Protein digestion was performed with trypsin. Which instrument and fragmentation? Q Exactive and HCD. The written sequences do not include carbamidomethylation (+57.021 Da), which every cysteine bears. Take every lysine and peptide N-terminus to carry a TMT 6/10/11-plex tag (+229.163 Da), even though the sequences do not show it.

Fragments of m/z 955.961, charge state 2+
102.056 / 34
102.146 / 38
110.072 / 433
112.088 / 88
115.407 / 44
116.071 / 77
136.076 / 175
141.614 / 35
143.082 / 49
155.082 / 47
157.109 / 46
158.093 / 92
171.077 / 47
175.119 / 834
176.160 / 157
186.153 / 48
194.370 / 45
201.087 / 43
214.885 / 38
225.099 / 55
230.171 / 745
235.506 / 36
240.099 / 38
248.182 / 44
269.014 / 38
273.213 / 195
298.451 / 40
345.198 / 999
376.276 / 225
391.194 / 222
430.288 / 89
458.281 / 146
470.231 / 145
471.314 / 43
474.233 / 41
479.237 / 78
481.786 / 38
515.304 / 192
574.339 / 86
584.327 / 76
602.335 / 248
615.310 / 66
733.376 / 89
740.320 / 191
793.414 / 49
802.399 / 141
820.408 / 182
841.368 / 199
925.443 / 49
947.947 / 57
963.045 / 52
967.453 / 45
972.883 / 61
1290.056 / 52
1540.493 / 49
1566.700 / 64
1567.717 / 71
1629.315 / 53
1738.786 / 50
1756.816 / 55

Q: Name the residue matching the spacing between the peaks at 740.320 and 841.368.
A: The distance between the peaks is 101.048, which fits the residue mass of threonine (T), 101.048.

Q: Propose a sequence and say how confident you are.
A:
1) DLGSMSHLTGYETDR: 0.99

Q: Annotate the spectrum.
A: {"345.20": "b1+", "175.12": "y1+", "230.17": "intact tag", "110.07": "immonium H", "602.34": "b4+", "391.19": "y3+", "841.37": "y7+", "515.30": "b3+", "740.32": "y6+", "820.41": "b6+", "136.08": "immonium Y", "458.28": "b2+", "470.23": "b7-H2O++", "802.40": "b6-H2O+", "158.09": "y1-NH3+", "733.38": "b5+", "430.29": "a2+", "112.09": "immonium R-NH3", "574.34": "a4+", "479.24": "b7++", "584.33": "b4-H2O+", "225.10": "internal SH", "157.11": "y1-H2O+", "102.06": "immonium E"}

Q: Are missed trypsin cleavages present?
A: None.

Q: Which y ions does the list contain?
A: y1, y3, y6 and y7.

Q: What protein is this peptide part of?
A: Ubiquinone biosynthesis monooxygenase COQ6, mitochondrial (Coq6, Q8R1S0), residues 410 to 424.